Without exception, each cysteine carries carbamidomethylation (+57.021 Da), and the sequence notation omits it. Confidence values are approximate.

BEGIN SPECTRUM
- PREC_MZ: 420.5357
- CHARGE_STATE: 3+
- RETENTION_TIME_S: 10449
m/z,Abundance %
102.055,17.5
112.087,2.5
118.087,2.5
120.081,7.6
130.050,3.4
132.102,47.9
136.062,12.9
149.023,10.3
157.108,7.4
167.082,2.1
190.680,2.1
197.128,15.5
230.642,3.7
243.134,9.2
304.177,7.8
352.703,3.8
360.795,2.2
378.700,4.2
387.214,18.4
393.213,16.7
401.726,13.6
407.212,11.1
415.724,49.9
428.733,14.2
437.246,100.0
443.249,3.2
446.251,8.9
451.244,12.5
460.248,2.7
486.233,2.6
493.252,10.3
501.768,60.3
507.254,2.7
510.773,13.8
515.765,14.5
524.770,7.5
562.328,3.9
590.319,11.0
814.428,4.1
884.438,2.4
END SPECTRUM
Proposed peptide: RFRFPS[Phospho]GAEL
Estimated confidence: 0.99
Calculated monoisotopic mass: 1258.5860 Da
Matched intensity: 38%
Backbone bonds with an ion: 4 of 9
From protein: Transmembrane channel-like protein 8 (TMC8, Q8IU68)
Position in protein: 717-726
Precursor neutral mass: 1258.585 Da
Order taken from the database: R1-F2, F4-P5, S6-E9
Matched peaks:
mz,ion
102.055,imm. E
112.087,imm. R-NH3
120.081,imm. F
132.102,y1
230.642,b3^2
243.134,y2-H2O
304.177,b2
352.703,b5^2
387.214,b6-H3PO4^2
415.724,b7-H3PO4^2
443.249,b3-NH3
451.244,b8-H3PO4^2
515.765,b9-H3PO4^2
590.319,b4-NH3

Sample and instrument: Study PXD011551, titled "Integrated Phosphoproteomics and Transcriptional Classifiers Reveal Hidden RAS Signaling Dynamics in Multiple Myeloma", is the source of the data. The sample is from Homo sapiens. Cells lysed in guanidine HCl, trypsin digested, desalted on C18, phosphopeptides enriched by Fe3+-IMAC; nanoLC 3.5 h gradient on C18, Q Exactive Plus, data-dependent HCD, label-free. Conditions of this sample: health: multiple myeloma; strain: MM.1S; extract: phosphopeptide enrichment (Fe3+-IMAC). Protease used: trypsin. MS instrument: Q Exactive Plus | fragmentation: HCD.